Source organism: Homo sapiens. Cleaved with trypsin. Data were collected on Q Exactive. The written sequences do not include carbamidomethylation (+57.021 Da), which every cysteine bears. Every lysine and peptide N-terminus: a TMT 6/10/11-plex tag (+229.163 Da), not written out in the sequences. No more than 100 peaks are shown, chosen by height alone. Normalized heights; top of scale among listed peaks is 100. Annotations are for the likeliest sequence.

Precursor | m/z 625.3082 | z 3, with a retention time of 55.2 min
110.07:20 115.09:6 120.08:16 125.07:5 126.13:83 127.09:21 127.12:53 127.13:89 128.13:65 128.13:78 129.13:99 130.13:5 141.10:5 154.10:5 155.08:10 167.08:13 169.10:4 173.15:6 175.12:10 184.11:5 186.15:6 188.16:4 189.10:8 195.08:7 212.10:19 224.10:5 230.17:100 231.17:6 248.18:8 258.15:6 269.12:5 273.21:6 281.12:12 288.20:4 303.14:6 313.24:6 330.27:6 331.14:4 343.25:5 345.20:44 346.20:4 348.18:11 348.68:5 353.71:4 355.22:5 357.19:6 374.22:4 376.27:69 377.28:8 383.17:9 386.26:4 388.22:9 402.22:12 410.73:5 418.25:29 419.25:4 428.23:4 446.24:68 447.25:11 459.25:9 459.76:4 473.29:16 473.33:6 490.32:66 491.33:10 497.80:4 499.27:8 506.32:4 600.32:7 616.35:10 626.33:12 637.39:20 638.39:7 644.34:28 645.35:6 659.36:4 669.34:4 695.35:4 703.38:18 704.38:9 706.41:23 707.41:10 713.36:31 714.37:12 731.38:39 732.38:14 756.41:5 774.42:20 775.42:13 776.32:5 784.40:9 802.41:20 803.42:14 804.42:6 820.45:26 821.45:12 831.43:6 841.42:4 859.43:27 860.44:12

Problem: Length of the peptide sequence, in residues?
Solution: Number of residues: 13.

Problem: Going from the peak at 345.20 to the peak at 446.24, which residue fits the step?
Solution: Measured gap 101.04 versus residue mass 101.05: a match to threonine (T).

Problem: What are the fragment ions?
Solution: F immonium 120.08, tag reporter 126.13, int GP-CO 127.09, tag reporter 127.12, tag reporter 127.13, tag reporter 128.13, tag reporter 128.13, tag reporter 129.13, tag reporter 130.13, int GP 155.08, int PN-CO 184.11, int PN 212.10, intact tag 230.17, intact tag M+1 231.17, int GPN 269.12, b1 345.20, b1 M+1 346.20, y4-H3PO4 2+ 353.71, y1 376.27, y1 M+1 377.28, y5-H3PO4 2+ 410.73, a2 418.25, a2 M+1 419.25, b2-H2O 428.23, b2 446.24, b2 M+1 447.25, y6-H3PO4 2+ 459.25, y6-H3PO4 2+ M+1 459.76, y2-NH3 473.29, y2 490.32, a4 616.35, y3 637.39, y3 M+1 638.39, b4 644.34, b4 M+1 645.35, a5 703.38, a5 M+1 704.38, y4-H3PO4 706.41, y4-H3PO4 M+1 707.41, b5-H2O 713.36, b5-H2O M+1 714.37, b5 731.38, b5 M+1 732.38, a6 774.42, a6 M+1 775.42, b6-H2O 784.40, b6 802.41, b6 M+1 803.42, b6 M+2 804.42, y5-H3PO4 820.45, y5-H3PO4 M+1 821.45, b7-H2O 841.42, b7 859.43, b7 M+1 860.44

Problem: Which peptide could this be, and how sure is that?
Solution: DTPTSAGPNS(+79.97)FNK
Estimated probability: 99%
Runners-up: -

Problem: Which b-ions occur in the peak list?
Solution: b1, b2, b4, b5, b6 and b7.

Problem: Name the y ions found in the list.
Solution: y1, y2 and y3.